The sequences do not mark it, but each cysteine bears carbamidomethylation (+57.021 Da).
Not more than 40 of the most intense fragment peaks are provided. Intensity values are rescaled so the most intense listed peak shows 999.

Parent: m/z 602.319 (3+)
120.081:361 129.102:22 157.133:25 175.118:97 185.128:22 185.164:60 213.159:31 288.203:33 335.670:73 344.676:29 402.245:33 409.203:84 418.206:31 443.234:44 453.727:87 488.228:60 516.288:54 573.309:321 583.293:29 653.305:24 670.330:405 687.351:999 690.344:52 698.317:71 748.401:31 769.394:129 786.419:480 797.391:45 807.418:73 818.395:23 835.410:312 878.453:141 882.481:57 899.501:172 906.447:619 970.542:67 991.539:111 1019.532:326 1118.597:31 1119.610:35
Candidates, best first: {"RAMELSFALVNGNNIR": "99%"}
Mods: none | Formula: C77H129N25O23S | Matched intensity: 94% | Cleavages seen: 11 of 15 | Order not fixed by the main ion series: R1-E4, L5-S6
Identified fragments:
120.081 361 immonium F
129.102 22 ?
157.133 25 AL-CO internal
175.118 97 y1
185.128 22 AL internal
185.164 60 LV-CO internal
213.159 31 LV internal
288.203 33 y2
335.670 73 b6-H2O++
344.676 29 b6++
402.245 33 y3
409.203 84 b7-H2O++
418.206 31 b7++
443.234 44 ?
453.727 87 b8++
488.228 60 b4
516.288 54 y4
573.309 321 y5
583.293 29 ?
653.305 24 ?
670.330 405 b6-H2O
687.351 999 y6
690.344 52 ?
698.317 71 ?
748.401 31 ?
769.394 129 y7-NH3
786.419 480 y7
797.391 45 ?
807.418 73 a7
818.395 23 ?
835.410 312 b7
878.453 141 a8
882.481 57 y8-NH3
899.501 172 y8
906.447 619 b8
970.542 67 y9
991.539 111 a9
1019.532 326 b9
1118.597 31 b10
1119.610 35 b10 iso1

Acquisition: Sample source (organism): Homo sapiens. Proteins were subjected to digestion with trypsin. Fragmentation was done with HCD.